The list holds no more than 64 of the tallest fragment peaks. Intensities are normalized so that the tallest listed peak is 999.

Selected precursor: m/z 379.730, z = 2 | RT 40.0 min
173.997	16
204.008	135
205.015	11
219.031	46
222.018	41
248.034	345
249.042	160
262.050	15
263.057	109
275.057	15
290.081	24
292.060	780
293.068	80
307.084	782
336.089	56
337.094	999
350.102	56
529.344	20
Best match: TQAILGR (60%); else none of these (40%)
Observed mass: 757.445 Da
Explained peaks:
* 529.344 = y5

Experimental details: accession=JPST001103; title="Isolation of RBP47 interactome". Sample origin: Arabidopsis thaliana. For digestion, trypsin was used. Instrument: LTQ Orbitrap.